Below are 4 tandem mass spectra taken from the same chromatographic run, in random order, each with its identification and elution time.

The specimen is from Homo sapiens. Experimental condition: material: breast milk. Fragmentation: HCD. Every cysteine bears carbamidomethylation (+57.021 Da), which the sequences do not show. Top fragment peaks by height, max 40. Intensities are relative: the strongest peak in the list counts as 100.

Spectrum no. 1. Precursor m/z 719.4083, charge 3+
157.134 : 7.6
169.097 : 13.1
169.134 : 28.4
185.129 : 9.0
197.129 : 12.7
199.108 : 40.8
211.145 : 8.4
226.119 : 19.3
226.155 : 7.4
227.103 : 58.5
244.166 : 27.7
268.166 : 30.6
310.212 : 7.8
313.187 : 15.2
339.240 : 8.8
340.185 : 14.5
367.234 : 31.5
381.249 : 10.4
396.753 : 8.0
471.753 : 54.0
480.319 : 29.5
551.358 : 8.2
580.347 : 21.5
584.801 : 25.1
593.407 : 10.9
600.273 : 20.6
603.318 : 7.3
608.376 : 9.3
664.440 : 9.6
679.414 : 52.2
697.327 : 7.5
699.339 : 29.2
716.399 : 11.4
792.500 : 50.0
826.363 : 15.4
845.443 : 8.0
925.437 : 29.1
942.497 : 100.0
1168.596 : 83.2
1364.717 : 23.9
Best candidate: LAQPAVVLPVPQ(deam)PEIMEVPK (99%)
Fragment ions: y2 = 244.166, y5 = 603.318, y6 = 716.399, y7 = 845.443, y8 = 942.497, y8²⁺ = 471.753, y10 = 1168.596, y10²⁺ = 584.801, y12 = 1364.717, b2 = 185.129, b3 = 313.187, b6 = 580.347, b7 = 679.414, b8 = 792.500, y2-H2O = 226.155, a2 = 157.134, internal PA = 169.097, internal PV-CO = 169.134, internal PV = 197.129, internal PQ(deam)-CO = 199.108, internal LP = 211.145, internal QP = 226.119, internal PQ(deam) = 227.103, internal PAV = 268.166, internal VLP = 310.212, internal PEI = 340.185, internal PAVV = 367.234, internal PAVVL = 480.319, internal PEIME = 600.273, internal PQ(deam)PEIM = 697.327, internal PEIMEV = 699.339
Elution time: 43.7 minutes

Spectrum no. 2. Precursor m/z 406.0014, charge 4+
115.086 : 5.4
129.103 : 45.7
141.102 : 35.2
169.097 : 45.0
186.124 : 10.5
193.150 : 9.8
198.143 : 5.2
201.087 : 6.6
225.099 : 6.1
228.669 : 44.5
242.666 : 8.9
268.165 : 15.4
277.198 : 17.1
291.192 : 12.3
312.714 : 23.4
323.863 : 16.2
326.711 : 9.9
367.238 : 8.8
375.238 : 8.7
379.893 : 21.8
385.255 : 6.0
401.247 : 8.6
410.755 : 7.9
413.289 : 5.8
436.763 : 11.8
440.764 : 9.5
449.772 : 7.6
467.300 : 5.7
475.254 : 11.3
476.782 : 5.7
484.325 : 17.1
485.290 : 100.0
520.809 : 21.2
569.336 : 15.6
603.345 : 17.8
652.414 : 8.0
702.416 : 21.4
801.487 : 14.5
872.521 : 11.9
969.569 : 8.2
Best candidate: GKKVAPAPAVVKKQEA (99%)
Fragment ions: y4 = 475.254, y5 = 603.345, y6 = 702.416, y7 = 801.487, y7²⁺ = 401.247, y8 = 872.521, y8²⁺ = 436.763, y9 = 969.569, y9²⁺ = 485.290, y9³⁺ = 323.863, y10²⁺ = 520.809, y11²⁺ = 569.336, y11³⁺ = 379.893, b2 = 186.124, b4 = 413.289, b5 = 484.325, b5²⁺ = 242.666, b6²⁺ = 291.192, b7 = 652.414, b7²⁺ = 326.711, b8²⁺ = 375.238, b9²⁺ = 410.755, y2-H2O = 201.087, y9-NH3²⁺ = 476.782, b2-NH3 = 169.097, b4-H2O²⁺ = 198.143, b5-NH3 = 467.300, internal VAP = 268.165, internal KKQ = 385.255
Elution time: 14.3 minutes

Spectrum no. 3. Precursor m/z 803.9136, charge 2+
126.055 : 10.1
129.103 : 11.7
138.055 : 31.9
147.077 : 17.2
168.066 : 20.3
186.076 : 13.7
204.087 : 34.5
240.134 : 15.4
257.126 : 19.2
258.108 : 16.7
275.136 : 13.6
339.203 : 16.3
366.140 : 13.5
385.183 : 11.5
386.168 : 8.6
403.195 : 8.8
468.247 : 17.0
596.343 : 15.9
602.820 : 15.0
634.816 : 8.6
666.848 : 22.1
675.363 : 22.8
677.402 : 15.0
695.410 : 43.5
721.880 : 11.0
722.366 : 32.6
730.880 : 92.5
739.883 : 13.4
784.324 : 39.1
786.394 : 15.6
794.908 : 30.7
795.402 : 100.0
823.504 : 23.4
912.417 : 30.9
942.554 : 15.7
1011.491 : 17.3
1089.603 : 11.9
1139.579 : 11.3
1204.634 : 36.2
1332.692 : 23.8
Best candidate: (pyro)-QKVEKVKHEDQQQ (99%)
Fragment ions: y1 = 147.077, y2 = 275.136, y3 = 403.195, y6 = 784.324, y7 = 912.417, y8 = 1011.491, y9 = 1139.579, y10²⁺ = 634.816, b2 = 240.134, b3 = 339.203, b4 = 468.247, b5 = 596.343, b6 = 695.410, b7 = 823.504, b9 = 1089.603, b10 = 1204.634, b10²⁺ = 602.820, b11 = 1332.692, b11²⁺ = 666.848, b12²⁺ = 730.880, y2-H2O = 257.126, y2-NH3 = 258.108, y3-H2O = 385.183, y3-NH3 = 386.168, y12-NH3²⁺ = 739.883, b6-H2O = 677.402, b8-H2O = 942.554, b12-H2O²⁺ = 721.880, b12-NH3²⁺ = 722.366, precursor-H2O²⁺ = 794.908, precursor-NH3²⁺ = 795.402
Elution time: 10.2 minutes

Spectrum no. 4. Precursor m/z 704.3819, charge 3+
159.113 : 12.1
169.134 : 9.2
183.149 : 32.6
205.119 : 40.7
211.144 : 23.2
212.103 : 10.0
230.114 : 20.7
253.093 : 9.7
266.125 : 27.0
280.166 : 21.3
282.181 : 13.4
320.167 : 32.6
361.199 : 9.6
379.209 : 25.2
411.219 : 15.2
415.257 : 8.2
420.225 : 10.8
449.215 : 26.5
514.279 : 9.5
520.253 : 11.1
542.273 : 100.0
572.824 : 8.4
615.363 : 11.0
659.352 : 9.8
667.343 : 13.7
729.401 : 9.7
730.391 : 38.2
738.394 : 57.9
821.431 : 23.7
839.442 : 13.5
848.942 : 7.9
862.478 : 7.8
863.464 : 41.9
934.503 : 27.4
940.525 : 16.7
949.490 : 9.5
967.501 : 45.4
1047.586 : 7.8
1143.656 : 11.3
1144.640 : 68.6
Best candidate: HQIYPVTQPLAPVHN(deam)PISV (99%)
Fragment ions: y2 = 205.119, y4 = 415.257, y6 = 667.343, y8 = 863.464, y9 = 934.503, y10 = 1047.586, y11 = 1144.640, y11²⁺ = 572.824, b2 = 266.125, b3 = 379.209, b4 = 542.273, b5²⁺ = 320.167, b6 = 738.394, b7 = 839.442, b7²⁺ = 420.225, b8 = 967.501, b15²⁺ = 848.942, b3-H2O = 361.199, b7-H2O = 821.431, b7-H2O²⁺ = 411.219, b8-H2O = 949.490, a4 = 514.279, internal PL-CO = 183.149, internal PL = 211.144, internal TQ-H2O = 212.103, internal TQ = 230.114, internal HN(deam) = 253.093, internal PLA = 282.181, internal PVHN(deam) = 449.215, internal PLAPVH = 615.363, internal PVHN(deam)PI = 659.352
Elution time: 36.4 minutes